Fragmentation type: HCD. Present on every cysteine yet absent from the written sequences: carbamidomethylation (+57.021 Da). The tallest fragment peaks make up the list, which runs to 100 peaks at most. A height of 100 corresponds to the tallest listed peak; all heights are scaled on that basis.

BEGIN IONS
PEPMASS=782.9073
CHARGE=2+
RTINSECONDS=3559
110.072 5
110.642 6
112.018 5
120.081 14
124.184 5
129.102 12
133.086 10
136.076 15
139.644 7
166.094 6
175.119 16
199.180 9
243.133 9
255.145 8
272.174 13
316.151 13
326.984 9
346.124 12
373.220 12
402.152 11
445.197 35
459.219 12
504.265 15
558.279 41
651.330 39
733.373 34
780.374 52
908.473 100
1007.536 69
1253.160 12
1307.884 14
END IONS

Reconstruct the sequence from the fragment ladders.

The neutral mass is 1563.800 Da for the 2+ precursor at m/z 782.9073.

y ions, from the C-terminus, starting at water plus a proton (19.018):
y1 175.119: +156.101 = R
y2 272.174: +97.055 = P
y3 373.220: +101.046 = T
y4 504.265: +131.045 = M
y5 651.330: +147.065 = F
y6 780.374: +129.044 = E
y7 908.473: +128.099 = K
y8 1007.536: +99.063 = V
MH+ exceeds the last y ion by 557.27, corresponding to unidentified residues

b ladder from the N-terminus, baseline proton = 1.007:
b? 316.151: +315.144 = unidentified residues
b? 445.197: +129.046 = E
b? 558.279: +113.082 = L/I

Reading, N- to C-terminus: {315.144}ELVKEFMTPR (unresolved stretches are given as masses). L stands for leucine or isoleucine, which have the same mass.

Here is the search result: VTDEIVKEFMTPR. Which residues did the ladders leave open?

315.144 Da is VTD, whose residues add up to 315.143.
Its calculated mass is 1563.797 Da, and the precursor gives 1563.800.

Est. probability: 99%
Explained peaks:
| m/z | ion |
|---|---|
| 120.081 | F immonium |
| 175.119 | y1 |
| 243.133 | int(EI) |
| 255.145 | y2-17 |
| 272.174 | y2 |
| 316.151 | b3 |
| 346.124 | int(TDE) |
| 373.220 | y3 |
| 445.197 | b4 |
| 504.265 | y4 |
| 558.279 | b5 |
| 651.330 | y5 |
| 733.373 | y12^2 |
| 780.374 | y6 |
| 908.473 | y7 |
| 1007.536 | y8 |